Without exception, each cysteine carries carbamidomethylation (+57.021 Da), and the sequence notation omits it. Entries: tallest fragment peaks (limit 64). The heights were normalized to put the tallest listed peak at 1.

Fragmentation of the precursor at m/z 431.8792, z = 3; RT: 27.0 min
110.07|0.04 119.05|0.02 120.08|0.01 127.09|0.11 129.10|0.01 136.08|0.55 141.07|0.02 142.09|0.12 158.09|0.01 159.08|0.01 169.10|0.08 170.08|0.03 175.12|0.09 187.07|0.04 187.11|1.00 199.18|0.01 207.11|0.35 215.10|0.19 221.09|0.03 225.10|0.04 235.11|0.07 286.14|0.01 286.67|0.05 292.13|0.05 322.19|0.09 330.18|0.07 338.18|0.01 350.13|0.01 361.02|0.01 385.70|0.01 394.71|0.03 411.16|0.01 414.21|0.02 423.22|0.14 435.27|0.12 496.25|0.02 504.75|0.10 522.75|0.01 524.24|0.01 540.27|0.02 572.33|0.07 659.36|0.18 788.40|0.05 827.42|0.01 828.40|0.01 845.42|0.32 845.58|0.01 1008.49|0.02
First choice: DVAYGESHLFR, probability 0.99
PTMs: none
Molecular formula: C58H84N16O18
Precursor mass error: +0.6 ppm
Source protein: Collagen alpha-1(VI) chain (COL6A1, P12109)
Residues: 995-1005
Species: Homo sapiens
Residues the ladder does not order: D1-V2
What each peak is:
a2 187.11
Y immonium 136.08
AY-CO internal 207.11
y7 845.42
b2 215.10
y5 659.36
y7++ 423.22
y3 435.27
y8++ 504.75
y1 175.12
y2 322.19
y5++ 330.18
AY internal 235.11
y4 572.33
y6 788.40
y4++ 286.67
AYG internal 292.13
SH internal 225.10
GE internal 187.07
H immonium 110.07
YG internal 221.09
y6++ 394.71
y9++ 540.27
y8 1008.49
y7-H2O++ 414.21
y6-H2O++ 385.70
GE-CO internal 159.08
SHL internal 338.18
YGE internal 350.13
b3 286.14
F immonium 120.08
y1-NH3 158.09
y7-H2O 827.42
GESH internal 411.16
y7-NH3 828.40

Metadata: Sampled organism(s): Homo sapiens. Recorded for this sample: material: urine; clinical group: healthy; extract: protein fraction (ultrafiltration retentate, digested); fraction: fraction 6; method: LC-MS/MS, Q Exactive. Fragmentation technique: HCD.